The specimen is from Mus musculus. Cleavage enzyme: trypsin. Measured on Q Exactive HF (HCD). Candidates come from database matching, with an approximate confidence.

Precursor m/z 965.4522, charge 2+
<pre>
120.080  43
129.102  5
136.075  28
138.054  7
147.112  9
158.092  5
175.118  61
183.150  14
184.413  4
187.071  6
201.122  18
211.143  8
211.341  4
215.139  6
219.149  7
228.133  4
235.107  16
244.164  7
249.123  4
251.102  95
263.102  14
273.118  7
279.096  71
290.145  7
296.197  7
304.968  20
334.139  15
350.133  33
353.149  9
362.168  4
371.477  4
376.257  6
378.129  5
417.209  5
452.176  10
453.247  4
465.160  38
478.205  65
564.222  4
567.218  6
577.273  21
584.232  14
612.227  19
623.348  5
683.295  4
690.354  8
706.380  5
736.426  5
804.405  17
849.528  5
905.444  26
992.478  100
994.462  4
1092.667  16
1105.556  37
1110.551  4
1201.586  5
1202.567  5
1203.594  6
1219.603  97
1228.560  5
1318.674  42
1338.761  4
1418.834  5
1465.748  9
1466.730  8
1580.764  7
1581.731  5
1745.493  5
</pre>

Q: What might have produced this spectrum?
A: DYADFVNLSTNLVGMDR
ID confidence: high

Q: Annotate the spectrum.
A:
imm(F)	120.080
imm(Y)	136.075
y1-17	158.092
y1	175.118
AD internal	187.071
LS internal	201.122
NL internal	228.133
YA internal	235.107
a2	251.102
DF internal	263.102
y2-17	273.118
b2	279.096
y2	290.145
ADF internal	334.139
b3	350.133
DFV internal	362.168
b4	465.160
y4	478.205
y5	577.273
a5	584.232
b5	612.227
y6	690.354
y7	804.405
y8	905.444
y9	992.478
y10	1105.556
y11-18	1201.586
y11-17	1202.567
y11	1219.603
y12	1318.674
y13	1465.748
y14	1580.764

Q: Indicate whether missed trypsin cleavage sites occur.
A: Missed cleavages: none.

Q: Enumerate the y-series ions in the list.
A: y1, y2, y4, y5, y6, y7, y8, y9, y10, y11, y12, y13 and y14.

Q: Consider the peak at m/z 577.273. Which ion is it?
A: m/z 577.273 represents y5, namely the last 5 residues (VGMDR), charge 1+.

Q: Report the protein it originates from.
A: Conserved oligomeric Golgi complex subunit 2 (Cog2, Q921L5), residues 67 to 83.